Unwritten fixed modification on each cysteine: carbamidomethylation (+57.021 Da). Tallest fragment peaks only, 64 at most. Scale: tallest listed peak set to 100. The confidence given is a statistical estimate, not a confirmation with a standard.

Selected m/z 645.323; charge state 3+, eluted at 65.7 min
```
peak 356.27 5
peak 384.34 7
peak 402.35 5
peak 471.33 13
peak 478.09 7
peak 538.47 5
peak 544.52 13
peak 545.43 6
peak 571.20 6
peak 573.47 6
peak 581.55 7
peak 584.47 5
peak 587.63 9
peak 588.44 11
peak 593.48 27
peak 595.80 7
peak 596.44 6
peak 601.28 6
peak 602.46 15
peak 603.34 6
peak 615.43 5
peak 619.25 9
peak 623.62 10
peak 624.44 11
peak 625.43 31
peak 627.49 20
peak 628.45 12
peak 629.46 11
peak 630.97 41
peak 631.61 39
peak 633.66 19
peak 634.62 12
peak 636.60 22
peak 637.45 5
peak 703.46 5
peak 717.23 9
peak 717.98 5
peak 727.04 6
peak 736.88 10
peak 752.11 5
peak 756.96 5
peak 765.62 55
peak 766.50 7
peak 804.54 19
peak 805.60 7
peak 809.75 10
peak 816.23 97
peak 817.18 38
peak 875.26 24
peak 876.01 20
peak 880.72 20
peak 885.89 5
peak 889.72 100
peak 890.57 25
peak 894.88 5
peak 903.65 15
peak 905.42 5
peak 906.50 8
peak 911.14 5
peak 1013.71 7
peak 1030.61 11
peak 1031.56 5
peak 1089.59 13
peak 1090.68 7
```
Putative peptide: [Carbamyl]-IFTGYRAQHNDSVGPTK (85%)
Monoisotopic mass: 1932.9442 Da; Share of listed intensity explained: 41%; Bond coverage: 10 of 16; Protein: Cryptic catabolic NAD-specific glutamate dehydrogenase GudB (gudB, P50735); Position in protein: 64-80; Residues whose order the peaks leave open: R6-Q8, H9-N10, G14-K17
Explained peaks:
- y(4), 402.35
- y(6), 588.44
- y(7), 703.46
- y(9)(2+), 478.09
- y(13)(2+), 736.88
- y(14)(2+), 765.62
- y(15)(2+), 816.23
- y(15)(3+), 544.52
- y(16)(2+), 889.72
- y(16)(3+), 593.48
- b(5), 625.43
- b(12)(2+), 717.23
- y(4)-H2O, 384.34
- y(16)-H2O(2+), 880.72

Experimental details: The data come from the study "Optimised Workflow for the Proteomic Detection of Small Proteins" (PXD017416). Sample origin: Bacillus subtilis subsp. subtilis str. 168. Experimental condition: strain: 168 trp+; material: cells; extract: Lys-C digest; method: LTQ Orbitrap Elite, CID. Acquired with CID fragmentation. Fragments were measured at unit resolution, so match them within 0.5 m/z.